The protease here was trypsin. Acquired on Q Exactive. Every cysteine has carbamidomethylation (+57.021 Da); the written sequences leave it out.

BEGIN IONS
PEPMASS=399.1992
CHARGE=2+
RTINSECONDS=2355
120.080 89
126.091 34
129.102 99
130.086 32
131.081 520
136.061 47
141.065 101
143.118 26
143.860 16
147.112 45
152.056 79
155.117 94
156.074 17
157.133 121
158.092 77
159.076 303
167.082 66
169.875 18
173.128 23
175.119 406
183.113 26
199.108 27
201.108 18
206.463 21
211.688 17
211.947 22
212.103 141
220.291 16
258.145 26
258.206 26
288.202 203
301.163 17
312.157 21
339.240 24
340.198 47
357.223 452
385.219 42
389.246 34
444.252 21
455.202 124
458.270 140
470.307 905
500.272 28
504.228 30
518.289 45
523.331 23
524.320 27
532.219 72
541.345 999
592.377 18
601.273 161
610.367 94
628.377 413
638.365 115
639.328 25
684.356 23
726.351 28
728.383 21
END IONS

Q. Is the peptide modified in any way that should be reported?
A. Affirmative: phosphorylation on S5.

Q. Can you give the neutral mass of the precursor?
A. 796.384 Da, found by subtracting 1.00728 from the m/z and multiplying the difference by 2.

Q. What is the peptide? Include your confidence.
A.
1. ASAIS(+79.97)IR (90%)
2. ASAIS(+79.97)LR (5%)
Leucine and isoleucine cannot be told apart here.

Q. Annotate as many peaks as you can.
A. y1 +R = 175.119; y2 +I = 288.202; y3 +S(+79.97) = 455.202; y5 +AI = 639.328; y6 +S = 726.351; b2 +AS = 159.076; y1-NH3 = 158.092; y3-H3PO4 = 357.223; y4-H3PO4 = 470.307; y5-H3PO4 = 541.345; y6-H3PO4 = 628.377; b2-H2O = 141.065; b3-H2O = 212.103; a2 = 131.081

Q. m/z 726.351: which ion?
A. m/z 726.351 corresponds to y6, i.e. the last 6 residues (SAISIR), charge 1+.

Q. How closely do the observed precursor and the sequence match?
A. Calculation gives m/z 399.1995, hence an error of -0.7 ppm.